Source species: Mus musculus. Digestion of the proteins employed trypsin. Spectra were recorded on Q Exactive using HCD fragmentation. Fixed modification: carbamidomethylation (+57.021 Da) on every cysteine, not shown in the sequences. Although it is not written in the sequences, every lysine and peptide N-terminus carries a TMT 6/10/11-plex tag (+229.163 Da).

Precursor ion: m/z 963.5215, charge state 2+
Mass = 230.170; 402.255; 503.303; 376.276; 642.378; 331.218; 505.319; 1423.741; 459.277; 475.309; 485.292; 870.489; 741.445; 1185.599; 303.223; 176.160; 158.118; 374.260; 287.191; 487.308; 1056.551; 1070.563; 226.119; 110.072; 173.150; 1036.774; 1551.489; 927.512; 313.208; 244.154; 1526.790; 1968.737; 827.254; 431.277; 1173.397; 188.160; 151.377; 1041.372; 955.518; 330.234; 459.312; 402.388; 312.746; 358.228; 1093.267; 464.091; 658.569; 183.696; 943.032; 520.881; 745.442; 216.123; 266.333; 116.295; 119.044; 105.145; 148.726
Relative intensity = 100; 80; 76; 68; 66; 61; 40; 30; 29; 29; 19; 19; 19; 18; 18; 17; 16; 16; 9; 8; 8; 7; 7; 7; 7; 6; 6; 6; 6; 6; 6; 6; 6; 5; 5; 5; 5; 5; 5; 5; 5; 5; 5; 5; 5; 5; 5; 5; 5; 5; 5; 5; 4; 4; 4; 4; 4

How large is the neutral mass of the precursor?
The calculation (m/z − 1.00728) × 2 returns 1925.028 Da.

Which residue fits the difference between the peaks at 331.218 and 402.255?
The match is alanine (A): gap 71.037, residue mass 71.037.

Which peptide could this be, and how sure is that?
- TATPQQAQ(deam)EVHEK (0.99)

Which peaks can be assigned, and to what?
mz,ion
110.072,Imm-H
226.119,internal PQ
230.170,tag ion
303.223,a1
331.218,b1
374.260,a2
376.276,y1
402.255,b2
475.309,a3
485.292,b3-H2O
487.308,y2-H2O
503.303,b3
505.319,y2
642.378,y3
741.445,y4
870.489,y5
927.512,b7
1056.551,b8
1070.563,y7
1185.599,b9
1423.741,y10